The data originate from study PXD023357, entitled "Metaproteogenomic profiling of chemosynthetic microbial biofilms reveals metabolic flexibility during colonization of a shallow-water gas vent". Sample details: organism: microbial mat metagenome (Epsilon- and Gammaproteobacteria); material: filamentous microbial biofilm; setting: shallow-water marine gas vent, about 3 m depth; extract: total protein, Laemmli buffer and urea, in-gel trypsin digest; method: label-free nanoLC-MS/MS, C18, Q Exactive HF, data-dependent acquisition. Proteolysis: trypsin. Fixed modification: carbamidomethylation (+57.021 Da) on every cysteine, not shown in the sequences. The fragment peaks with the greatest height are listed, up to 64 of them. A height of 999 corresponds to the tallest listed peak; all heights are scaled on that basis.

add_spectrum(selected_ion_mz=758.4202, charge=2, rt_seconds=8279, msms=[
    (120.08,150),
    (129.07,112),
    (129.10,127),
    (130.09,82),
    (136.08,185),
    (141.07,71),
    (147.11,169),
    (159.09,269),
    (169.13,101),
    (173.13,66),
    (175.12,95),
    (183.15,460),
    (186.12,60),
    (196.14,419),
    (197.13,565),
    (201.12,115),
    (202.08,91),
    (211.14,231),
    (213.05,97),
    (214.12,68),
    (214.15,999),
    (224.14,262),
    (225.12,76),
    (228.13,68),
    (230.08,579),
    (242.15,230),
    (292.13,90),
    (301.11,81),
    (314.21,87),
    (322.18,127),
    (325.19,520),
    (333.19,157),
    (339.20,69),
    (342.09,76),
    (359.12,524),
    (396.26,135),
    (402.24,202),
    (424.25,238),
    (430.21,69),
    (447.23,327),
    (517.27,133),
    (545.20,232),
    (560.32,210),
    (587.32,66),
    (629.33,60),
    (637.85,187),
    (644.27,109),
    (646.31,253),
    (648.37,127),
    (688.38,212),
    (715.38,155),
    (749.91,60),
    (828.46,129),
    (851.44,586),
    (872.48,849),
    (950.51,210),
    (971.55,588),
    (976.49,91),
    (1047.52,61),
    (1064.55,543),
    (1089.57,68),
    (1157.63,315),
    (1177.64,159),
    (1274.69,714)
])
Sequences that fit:
#1 QLPLNVYQINWK | tentative
#2 QLPINVYQINWK | tentative
These differ only by I and L, which have the same mass.
Interpreted peaks, assuming the first: 147.11 is y1 +K, 333.19 is y2 +W, 447.23 is y3 +N, 560.32 is y4 +I, 688.38 is y5 +Q, 851.44 is y6 +Y, 950.51 is y7 +V, 1064.55 is y8 +N, 1177.64 is y9 +L, 1274.69 is y10 +P, 637.85 is y10^2, 242.15 is b2 +QL, 339.20 is b3 +P, 828.46 is b7, 129.10 is y1-H2O, 130.09 is y1-NH3, 430.21 is y3-NH3, 1047.52 is y8-NH3, 629.33 is y10-NH3^2, 224.14 is b2-H2O, 225.12 is b2-NH3, 322.18 is b3-NH3, 648.37 is b6-NH3, 214.15 is a2, 183.15 is LP-CO internal, 186.12 is NV-CO internal, 211.14 is LP internal, 214.12 is NV internal, 228.13 is LN internal, 292.13 is YQ internal, 325.19 is PLN internal, 424.25 is PLNV internal, 587.32 is PLNVY internal, 715.38 is PLNVYQ internal, 136.08 is Imm-Y, 159.09 is Imm-W